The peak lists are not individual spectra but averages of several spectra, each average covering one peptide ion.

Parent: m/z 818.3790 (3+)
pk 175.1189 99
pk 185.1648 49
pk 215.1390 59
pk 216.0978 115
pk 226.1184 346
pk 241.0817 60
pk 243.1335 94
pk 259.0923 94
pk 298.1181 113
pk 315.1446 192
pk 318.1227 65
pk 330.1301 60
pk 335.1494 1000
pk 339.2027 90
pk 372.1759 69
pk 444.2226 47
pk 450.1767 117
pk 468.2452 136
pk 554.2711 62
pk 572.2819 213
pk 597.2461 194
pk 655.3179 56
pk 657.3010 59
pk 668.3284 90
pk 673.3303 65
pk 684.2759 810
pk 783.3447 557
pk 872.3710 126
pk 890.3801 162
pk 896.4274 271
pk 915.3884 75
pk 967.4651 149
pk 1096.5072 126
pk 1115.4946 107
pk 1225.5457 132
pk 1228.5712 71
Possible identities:
#1 WQTGVTGC[Carbamidomethyl]PQLEEALVSFDC[Carbamidomethyl]R: 99%
Modified residues: carbamidomethylation on C8 and carbamidomethylation on C20 | Backbone bonds with an ion: 15 of 20 | Protein match: FMN reductase (NADH) RutF (rutF, P75893) | Position in protein: 100-120 | Organism: Escherichia coli
Fragment ions:
175.1189 → y1
215.1390 → LE-CO internal
226.1184 → PQ internal
241.0817 → EE-H2O internal
243.1335 → LE internal
259.0923 → EE internal
298.1181 → b2-NH3
315.1446 → b2
318.1227 → y2-NH3
330.1301 → EEA internal
335.1494 → y2
339.2027 → PQL internal
372.1759 → LEE internal
450.1767 → y3
468.2452 → PQLE internal
554.2711 → b5-H2O
572.2819 → b5
597.2461 → y4
655.3179 → b6-H2O
668.3284 → PQLEEA internal
673.3303 → b6
684.2759 → y5
783.3447 → y6
872.3710 → b8-H2O
890.3801 → b8
896.4274 → y7
967.4651 → y8
1096.5072 → y9
1115.4946 → b10
1225.5457 → y10
1228.5712 → b11

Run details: The sample was taken from Escherichia coli. The fragmentation method was HCD.